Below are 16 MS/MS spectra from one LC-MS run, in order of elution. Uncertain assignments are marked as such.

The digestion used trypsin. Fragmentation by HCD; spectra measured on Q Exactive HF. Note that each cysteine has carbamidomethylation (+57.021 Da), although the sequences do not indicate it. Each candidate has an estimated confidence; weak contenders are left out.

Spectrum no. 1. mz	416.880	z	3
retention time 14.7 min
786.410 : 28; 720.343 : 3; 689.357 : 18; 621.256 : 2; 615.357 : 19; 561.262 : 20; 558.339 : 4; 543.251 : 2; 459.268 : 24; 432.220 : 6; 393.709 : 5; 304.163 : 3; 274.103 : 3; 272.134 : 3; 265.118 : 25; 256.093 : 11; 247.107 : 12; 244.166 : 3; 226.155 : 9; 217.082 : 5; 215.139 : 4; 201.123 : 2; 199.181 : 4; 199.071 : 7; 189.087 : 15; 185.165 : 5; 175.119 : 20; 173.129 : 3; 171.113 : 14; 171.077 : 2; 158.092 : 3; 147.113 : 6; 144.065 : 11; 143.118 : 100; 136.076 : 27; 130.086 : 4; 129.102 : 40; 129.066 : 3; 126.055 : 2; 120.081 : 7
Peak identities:
y1 175.119
y2 304.163
y3 432.220
y4 561.262
y5 689.357
y6 786.410
y6^2+ 393.709
b2 171.113
y1-17 158.092
y4-18 543.251
a2 143.118
internal PK 226.155
imm. Y 136.076
Putative IDs:
  GIEYPKEQER - high
Explained intensity: 53%

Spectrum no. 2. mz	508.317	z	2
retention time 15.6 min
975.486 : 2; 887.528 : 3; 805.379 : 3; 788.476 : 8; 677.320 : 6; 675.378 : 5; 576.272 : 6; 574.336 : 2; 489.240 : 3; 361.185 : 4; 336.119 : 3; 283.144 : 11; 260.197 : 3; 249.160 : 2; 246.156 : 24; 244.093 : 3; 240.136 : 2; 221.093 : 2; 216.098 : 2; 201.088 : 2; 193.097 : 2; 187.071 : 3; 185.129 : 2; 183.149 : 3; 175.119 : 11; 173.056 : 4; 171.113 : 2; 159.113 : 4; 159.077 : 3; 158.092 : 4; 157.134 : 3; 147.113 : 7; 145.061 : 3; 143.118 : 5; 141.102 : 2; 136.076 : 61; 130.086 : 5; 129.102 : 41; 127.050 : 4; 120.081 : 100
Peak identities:
y1 175.119
y6 574.336
y7 675.378
y8 788.476
y9 887.528
y1-17 158.092
Putative IDs:
  KVLTASGALR - fairly high
Explained intensity: 9%

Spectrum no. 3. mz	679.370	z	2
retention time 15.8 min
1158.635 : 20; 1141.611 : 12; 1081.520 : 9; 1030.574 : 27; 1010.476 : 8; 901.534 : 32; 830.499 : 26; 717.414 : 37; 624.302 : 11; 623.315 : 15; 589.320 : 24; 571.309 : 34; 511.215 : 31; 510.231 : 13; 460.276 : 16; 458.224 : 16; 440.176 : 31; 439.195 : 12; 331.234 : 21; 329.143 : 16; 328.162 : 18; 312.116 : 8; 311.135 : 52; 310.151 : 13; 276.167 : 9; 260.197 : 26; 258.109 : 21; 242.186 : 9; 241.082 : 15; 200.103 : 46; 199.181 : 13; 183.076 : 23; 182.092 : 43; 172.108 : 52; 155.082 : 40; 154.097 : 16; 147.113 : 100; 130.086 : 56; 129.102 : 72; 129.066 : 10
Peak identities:
y1 147.113
y2 260.197
y3 331.234
y4 460.276
y5 589.320
y6 717.414
y7 830.499
y8 901.534
y9 1030.574
y10 1158.635
b2 200.103
b3 328.162
y1-18 129.102
y1-17 130.086
y2-18 242.186
y5-18 571.309
y10-17 1141.611
b2-18 182.092
b2-17 183.076
b3-18 310.151
b3-17 311.135
b4-18 439.195
b4-17 440.176
b5-18 510.231
b5-17 511.215
b6-18 623.315
b6-17 624.302
b9-17 1010.476
b10-17 1081.520
a2 172.108
internal QE 258.109
internal AQE 329.143
internal KEEA 458.224
Putative IDs:
  QAQEAIKEEALK - high
Explained intensity: 90%

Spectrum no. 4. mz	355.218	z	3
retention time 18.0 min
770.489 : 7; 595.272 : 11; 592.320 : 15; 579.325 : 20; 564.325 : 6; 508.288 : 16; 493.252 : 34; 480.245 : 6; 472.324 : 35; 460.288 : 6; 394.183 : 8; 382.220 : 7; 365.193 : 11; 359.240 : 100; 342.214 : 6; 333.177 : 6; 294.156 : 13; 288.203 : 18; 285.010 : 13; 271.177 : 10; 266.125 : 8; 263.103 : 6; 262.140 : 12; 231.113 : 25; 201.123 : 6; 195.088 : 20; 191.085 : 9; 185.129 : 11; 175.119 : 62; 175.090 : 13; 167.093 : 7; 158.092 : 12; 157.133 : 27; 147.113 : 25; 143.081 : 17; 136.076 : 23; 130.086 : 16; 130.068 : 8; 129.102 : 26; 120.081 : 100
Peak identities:
y1 175.119
y2 288.203
y3 359.240
y4 472.324
y7 770.489
b3 294.156
b4 365.193
b5 493.252
b6 592.320
y1-17 158.092
y2-17 271.177
y3-17 342.214
a2 129.102
a6 564.325
internal IA-28 157.133
internal GH-28 167.093
internal IA 185.129
internal GH 195.088
internal GHA 266.125
internal GHAQ 394.183
Putative IDs:
  VGHAQVIAIR - medium
  VGHAQVIALR - very low
Mass alone cannot separate the I and L versions.

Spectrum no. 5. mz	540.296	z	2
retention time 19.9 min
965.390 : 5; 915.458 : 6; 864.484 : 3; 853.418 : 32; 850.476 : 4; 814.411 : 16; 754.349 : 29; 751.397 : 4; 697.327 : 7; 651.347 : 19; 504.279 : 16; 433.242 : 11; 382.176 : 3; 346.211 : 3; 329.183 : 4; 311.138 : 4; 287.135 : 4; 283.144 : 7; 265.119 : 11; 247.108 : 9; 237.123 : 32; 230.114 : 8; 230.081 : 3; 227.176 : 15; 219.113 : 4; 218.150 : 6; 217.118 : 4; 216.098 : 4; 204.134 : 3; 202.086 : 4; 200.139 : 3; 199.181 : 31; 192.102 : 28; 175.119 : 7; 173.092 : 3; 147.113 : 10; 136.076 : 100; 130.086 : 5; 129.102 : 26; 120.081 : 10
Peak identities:
y1 175.119
y7 697.327
y8 754.349
y9 853.418
b2 227.176
a2 199.181
internal GSA 216.098
imm. Y 136.076
Putative IDs:
  LIVGGGSAYSR - fairly high
Explained intensity: 45%

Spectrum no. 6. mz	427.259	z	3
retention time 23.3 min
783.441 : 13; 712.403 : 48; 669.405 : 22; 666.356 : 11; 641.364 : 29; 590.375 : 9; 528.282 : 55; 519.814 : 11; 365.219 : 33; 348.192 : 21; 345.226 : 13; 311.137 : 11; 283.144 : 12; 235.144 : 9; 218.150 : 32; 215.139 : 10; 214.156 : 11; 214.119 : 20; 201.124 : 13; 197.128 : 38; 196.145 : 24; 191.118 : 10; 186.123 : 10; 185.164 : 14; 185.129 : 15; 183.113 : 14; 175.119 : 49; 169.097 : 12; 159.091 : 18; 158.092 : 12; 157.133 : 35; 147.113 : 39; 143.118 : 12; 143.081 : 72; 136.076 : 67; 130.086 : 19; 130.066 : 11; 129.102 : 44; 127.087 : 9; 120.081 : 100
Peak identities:
y1 175.119
y3 345.226
y6 669.405
y9^2+ 519.814
y1-17 158.092
a2 214.156
Putative IDs:
  QLNVRPNIGIR - fairly high
Explained intensity: 12%

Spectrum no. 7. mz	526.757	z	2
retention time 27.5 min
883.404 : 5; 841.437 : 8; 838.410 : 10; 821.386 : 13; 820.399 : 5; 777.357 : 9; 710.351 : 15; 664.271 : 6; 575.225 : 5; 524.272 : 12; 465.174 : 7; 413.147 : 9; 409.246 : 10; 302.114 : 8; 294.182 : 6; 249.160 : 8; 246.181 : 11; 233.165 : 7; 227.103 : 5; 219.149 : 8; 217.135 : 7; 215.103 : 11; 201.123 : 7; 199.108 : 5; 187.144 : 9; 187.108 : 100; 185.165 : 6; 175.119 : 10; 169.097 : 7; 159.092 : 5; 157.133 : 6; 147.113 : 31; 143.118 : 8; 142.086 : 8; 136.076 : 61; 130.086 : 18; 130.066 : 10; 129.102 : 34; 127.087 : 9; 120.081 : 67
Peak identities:
y1 147.113
y2 246.181
y3 409.246
y4 524.272
y5 710.351
y6 838.410
b2 215.103
y1-18 129.102
y1-17 130.086
y6-18 820.399
y6-17 821.386
a2 187.108
internal WD 302.114
internal WDY 465.174
imm. Y 136.076
imm. W 159.092
Putative IDs:
  DVQWDYVK - high
Explained intensity: 60%

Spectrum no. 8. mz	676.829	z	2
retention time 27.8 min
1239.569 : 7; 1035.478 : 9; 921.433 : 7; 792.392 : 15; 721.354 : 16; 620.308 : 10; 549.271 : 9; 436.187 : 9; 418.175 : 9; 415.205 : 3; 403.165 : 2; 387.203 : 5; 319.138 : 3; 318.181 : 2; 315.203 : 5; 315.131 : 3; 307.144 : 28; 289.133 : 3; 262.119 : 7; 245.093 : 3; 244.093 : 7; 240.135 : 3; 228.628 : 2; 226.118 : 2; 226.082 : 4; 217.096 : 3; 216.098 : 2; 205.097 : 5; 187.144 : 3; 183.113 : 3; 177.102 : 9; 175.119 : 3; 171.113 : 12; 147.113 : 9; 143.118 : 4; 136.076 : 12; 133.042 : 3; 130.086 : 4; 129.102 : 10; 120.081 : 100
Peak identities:
y1 147.113
y2 307.144
y3 436.187
y4 549.271
y5 620.308
y6 721.354
y7 792.392
y8 921.433
y9 1035.478
y11 1239.569
b2 171.113
b3 318.181
y1-18 129.102
y1-17 130.086
y2-18 289.133
y3-18 418.175
a2 143.118
internal GF-28 177.102
internal GF 205.097
internal NE-28 216.098
internal NE-18 226.082
internal NE 244.093
internal FN 262.119
internal NEA 315.131
internal GFN 319.138
internal LEC 403.165
imm. F 120.081
imm. C(cam) 133.042
Putative IDs:
  IGFNEATALECK - high
Explained intensity: 87%

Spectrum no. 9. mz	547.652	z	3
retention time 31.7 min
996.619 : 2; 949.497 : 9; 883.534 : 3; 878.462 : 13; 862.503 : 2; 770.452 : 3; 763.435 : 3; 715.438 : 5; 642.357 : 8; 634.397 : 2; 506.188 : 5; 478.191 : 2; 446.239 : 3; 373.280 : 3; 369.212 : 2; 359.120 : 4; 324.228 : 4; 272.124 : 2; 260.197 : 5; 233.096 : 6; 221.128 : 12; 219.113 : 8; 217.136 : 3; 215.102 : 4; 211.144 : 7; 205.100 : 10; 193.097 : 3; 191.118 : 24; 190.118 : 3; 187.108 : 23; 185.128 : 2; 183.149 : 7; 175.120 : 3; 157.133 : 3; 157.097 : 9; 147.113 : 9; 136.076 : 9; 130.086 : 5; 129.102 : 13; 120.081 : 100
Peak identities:
y1 147.113
y6 446.239
y8 642.357
y9 770.452
y10 883.534
y11 996.619
b2 215.102
b3 272.124
y1-18 129.102
y1-17 130.086
a2 187.108
internal PII 324.228
imm. Y 136.076
Putative IDs:
  DVGYPIILKPVAGGGGK - high
Explained intensity: 26%

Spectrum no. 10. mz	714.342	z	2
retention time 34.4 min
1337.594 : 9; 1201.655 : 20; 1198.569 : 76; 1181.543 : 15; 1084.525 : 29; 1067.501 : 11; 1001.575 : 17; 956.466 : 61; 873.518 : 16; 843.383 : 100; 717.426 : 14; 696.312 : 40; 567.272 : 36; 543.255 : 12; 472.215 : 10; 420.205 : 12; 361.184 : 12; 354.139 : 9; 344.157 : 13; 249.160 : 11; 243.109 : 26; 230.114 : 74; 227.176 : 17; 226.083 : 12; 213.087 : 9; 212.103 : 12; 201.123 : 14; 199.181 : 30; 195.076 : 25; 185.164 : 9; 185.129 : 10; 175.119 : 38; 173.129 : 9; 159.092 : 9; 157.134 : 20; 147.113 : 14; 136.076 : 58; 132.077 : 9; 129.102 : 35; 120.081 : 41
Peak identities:
y1 175.119
y3 420.205
y4 567.272
y5 696.312
y6 843.383
y7 956.466
y8 1084.525
y9 1198.569
b2 230.114
b3 344.157
b4 472.215
y8-17 1067.501
y9-17 1181.543
b2-18 212.103
b2-17 213.087
internal QN 243.109
imm. F 120.081
Putative IDs:
  TQNQLFEFNMR - high
Explained intensity: 61%

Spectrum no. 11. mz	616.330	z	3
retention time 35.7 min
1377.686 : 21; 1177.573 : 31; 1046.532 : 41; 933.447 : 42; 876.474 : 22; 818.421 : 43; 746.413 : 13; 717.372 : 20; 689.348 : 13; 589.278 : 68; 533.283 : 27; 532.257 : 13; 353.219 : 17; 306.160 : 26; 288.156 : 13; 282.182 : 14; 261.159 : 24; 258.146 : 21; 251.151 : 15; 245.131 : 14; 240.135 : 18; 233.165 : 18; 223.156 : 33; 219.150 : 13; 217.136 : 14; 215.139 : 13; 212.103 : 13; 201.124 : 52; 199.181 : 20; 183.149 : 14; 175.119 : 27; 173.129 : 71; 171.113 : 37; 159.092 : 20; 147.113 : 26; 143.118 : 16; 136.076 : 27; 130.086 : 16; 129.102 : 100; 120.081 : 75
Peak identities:
y1 175.119
y2 306.160
y4 532.257
y5 589.278
y6 717.372
y7 818.421
y8 933.447
y9 1046.532
y10 1177.573
y12 1377.686
y12^2+ 689.348
b2 171.113
b4-18 353.219
a2 143.118
internal GVT-18 240.135
internal GVT 258.146
internal TVS 288.156
Putative IDs:
  LGVTVSLMLDTKGPEMR - high
Explained intensity: 42%

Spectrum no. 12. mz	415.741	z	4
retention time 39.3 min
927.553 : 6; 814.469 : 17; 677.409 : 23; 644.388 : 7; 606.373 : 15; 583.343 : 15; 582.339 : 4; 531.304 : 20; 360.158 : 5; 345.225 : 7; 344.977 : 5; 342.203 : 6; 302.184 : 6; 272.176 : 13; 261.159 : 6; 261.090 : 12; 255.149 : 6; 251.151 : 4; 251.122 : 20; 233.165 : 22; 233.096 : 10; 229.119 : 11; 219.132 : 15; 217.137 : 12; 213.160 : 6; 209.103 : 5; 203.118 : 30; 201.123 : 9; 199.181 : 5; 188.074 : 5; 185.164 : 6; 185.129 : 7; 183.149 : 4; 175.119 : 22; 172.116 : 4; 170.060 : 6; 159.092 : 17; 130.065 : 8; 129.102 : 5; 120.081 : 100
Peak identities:
y1 175.119
y5 606.373
y6 677.409
y7 814.469
y8 927.553
b2 261.159
a2 233.165
internal VL-28 185.164
internal EV-28 201.123
internal HA 209.103
internal VL 213.160
internal EV 229.119
internal ME-28 233.096
internal LH 251.151
internal ME 261.090
internal EVL 342.203
internal MEV 360.158
imm. F 120.081
Putative IDs:
  IFMEVLLHAGVFKR - fairly high
Explained intensity: 56%

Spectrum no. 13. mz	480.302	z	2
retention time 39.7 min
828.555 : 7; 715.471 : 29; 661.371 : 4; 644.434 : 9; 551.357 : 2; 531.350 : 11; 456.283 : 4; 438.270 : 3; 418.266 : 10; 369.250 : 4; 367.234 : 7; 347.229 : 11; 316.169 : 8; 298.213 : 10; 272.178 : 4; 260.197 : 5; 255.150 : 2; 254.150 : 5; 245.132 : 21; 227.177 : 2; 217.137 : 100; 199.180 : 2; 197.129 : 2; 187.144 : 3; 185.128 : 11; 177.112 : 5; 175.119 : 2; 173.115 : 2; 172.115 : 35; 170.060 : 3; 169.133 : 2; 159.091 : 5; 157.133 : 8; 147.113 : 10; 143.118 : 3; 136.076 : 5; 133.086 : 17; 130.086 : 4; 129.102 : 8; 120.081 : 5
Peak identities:
y1 147.113
y2 260.197
y3 347.229
y4 418.266
y5 531.350
y6 644.434
y7 715.471
y8 828.555
b2 245.132
b3 316.169
y1-18 129.102
y1-17 130.086
a2 217.137
internal LA-28 157.133
internal LA 185.128
internal LL-28 199.180
internal LL 227.177
internal LAL 298.213
internal ALLA 369.250
Putative IDs:
  MLALLASLK - high
Explained intensity: 69%

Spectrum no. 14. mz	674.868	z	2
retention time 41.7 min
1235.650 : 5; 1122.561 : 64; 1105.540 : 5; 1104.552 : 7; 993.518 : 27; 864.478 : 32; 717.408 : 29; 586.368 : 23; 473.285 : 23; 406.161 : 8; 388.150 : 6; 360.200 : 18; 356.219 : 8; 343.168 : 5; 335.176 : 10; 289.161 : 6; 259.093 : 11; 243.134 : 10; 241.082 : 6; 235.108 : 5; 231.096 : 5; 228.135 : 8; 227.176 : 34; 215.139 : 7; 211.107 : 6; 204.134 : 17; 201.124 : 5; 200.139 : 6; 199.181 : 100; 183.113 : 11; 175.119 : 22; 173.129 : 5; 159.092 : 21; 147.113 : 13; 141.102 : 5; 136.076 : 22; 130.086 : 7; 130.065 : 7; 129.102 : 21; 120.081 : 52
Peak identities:
y1 175.119
y2 289.161
y3 360.200
y4 473.285
y5 586.368
y6 717.408
y7 864.478
y8 993.518
y9 1122.561
y10 1235.650
b2 227.176
b3 356.219
y3-17 343.168
y9-18 1104.552
y9-17 1105.540
a2 199.181
internal IE-28 215.139
internal EE-28 231.096
internal EE-18 241.082
internal IE 243.134
internal EE 259.093
internal EEF-18 388.150
internal EEF 406.161
imm. F 120.081
Putative IDs:
  LIEEFMLLANR - high
Explained intensity: 75%

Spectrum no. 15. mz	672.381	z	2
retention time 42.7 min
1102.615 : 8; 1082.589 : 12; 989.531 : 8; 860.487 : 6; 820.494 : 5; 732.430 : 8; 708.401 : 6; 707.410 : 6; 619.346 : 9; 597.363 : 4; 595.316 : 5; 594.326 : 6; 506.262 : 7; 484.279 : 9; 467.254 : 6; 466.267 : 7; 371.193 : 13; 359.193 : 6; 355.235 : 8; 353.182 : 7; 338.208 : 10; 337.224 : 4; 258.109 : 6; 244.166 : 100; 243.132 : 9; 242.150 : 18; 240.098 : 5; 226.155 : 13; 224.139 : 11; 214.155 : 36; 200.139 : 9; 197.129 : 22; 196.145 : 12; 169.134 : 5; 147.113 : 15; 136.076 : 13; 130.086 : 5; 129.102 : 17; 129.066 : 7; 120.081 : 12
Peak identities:
y1 147.113
y2 244.166
y3 359.193
y4 506.262
y5 619.346
y6 732.430
y7 860.487
y8 989.531
y9 1102.615
b2 242.150
b3 355.235
b4 484.279
y1-18 129.102
y1-17 130.086
y2-18 226.155
b2-18 224.139
b3-18 337.224
b3-17 338.208
b4-18 466.267
b4-17 467.254
b5-18 594.326
b6-18 707.410
b6-17 708.401
b7-18 820.494
b9-18 1082.589
a2 214.155
internal EQ-18 240.098
internal LE 243.132
internal EQ 258.109
internal LEQ-18 353.182
internal LEQ 371.193
imm. F 120.081
Putative IDs:
  QLLEQLLFDPK - high
Explained intensity: 84%

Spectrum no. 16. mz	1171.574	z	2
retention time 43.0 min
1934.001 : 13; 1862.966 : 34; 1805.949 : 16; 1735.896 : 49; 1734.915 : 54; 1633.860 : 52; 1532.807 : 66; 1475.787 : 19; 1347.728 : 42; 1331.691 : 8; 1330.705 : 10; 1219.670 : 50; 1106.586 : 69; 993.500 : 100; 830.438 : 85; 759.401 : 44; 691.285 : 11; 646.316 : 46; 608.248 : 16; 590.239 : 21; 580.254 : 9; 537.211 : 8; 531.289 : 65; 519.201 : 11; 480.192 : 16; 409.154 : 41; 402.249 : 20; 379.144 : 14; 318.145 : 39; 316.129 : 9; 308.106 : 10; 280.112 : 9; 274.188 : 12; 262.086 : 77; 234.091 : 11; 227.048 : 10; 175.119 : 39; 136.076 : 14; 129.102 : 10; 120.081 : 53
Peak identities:
y1 175.119
y2 274.188
y3 402.249
y4 531.289
y5 646.316
y6 759.401
y7 830.438
y8 993.500
y9 1106.586
y10 1219.670
y11 1347.728
y12 1475.787
y13 1532.807
y14 1633.860
y15 1734.915
y16 1805.949
y17 1862.966
y18 1934.001
b2 262.086
b3 409.154
b4 480.192
b5 537.211
b6 608.248
y11-17 1330.705
b5-18 519.201
b6-18 590.239
b7-18 691.285
a2 234.091
a6 580.254
internal CF-28 280.112
internal CF 308.106
internal CFA 379.144
imm. F 120.081
imm. Y 136.076
Putative IDs:
  TCFAGATTGQQLLYALDEQVR - high
Explained intensity: 90%